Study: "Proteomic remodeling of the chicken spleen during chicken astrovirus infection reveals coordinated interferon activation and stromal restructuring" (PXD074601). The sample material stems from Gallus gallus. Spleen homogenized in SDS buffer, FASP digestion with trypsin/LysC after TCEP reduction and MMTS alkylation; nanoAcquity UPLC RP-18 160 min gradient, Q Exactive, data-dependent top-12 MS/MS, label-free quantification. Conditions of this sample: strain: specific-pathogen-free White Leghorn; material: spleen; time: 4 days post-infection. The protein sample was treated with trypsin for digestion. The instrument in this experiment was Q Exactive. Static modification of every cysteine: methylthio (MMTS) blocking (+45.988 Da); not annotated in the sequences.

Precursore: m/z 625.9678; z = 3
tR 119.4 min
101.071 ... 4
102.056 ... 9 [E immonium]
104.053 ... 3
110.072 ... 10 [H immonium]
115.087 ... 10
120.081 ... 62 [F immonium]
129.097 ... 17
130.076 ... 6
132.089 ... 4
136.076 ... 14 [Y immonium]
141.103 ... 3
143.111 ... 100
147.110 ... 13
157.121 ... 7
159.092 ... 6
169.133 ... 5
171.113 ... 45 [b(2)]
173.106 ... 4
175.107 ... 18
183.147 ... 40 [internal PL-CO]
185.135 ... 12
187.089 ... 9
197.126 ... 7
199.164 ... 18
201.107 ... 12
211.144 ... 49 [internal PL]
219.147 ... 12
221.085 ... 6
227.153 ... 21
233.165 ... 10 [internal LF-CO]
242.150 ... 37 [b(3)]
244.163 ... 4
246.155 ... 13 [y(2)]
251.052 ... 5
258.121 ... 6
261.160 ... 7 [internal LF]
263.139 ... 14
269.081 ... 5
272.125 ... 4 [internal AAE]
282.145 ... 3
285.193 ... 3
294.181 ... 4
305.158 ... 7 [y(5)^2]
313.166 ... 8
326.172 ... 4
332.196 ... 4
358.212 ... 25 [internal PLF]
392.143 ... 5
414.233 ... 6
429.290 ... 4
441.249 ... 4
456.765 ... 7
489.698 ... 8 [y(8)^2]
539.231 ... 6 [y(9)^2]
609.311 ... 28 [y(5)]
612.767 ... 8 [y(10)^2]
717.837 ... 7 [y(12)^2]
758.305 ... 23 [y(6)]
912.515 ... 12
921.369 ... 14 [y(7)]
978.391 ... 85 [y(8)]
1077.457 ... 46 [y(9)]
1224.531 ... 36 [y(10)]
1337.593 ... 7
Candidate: GIAAEPLFVGYCPHEAR, 0.99
PTMs: only the fixed ones
Molecular formula: C84H126N22O23S2
Calculated monoisotopic mass: 1874.8808 Da
Explained intensity: 60%
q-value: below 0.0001
From protein: Beta-hexosaminidase (HEXB, F1NTQ2)
Protein positions: 540-556
Species: Gallus gallus
Observed mass: 1874.882 Da